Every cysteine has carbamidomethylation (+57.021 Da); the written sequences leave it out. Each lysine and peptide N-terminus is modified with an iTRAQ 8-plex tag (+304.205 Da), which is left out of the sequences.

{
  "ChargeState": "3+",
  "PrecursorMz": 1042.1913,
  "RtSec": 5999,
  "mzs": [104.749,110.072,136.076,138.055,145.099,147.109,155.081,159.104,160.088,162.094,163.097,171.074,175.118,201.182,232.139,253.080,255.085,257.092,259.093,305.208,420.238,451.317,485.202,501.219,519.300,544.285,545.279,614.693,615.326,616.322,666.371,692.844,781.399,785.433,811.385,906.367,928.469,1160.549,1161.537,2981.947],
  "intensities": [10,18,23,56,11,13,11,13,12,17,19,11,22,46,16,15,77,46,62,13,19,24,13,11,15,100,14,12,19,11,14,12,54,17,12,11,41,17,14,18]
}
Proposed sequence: DVFDFIPGSDQLNVISCQGLAPSQGR
How sure: highly likely
Theoretical neutral mass: 3123.5602 Da
Precursor error: -2.6 ppm
Explained intensity: 35%
Cleavages seen: 11 of 25
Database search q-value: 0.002
Source protein: Collagen alpha-1(VI) chain (COL6A1, P12109)
Residues: 758-783
Protein's organism: Homo sapiens
Marked peaks:
175.118	y1
232.139	y2
420.238	b1
519.300	b2
544.285	y5
615.326	y6
666.371	b3
781.399	b4
785.433	y8
928.469	b5
1160.549	y11

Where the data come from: Sampled organism(s): Homo sapiens. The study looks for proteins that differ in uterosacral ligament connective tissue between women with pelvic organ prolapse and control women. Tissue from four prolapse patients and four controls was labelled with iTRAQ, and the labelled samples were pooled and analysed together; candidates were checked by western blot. Sample details: material: uterosacral ligament connective tissue. Digestion enzyme: trypsin. The spectra were recorded on Q Exactive.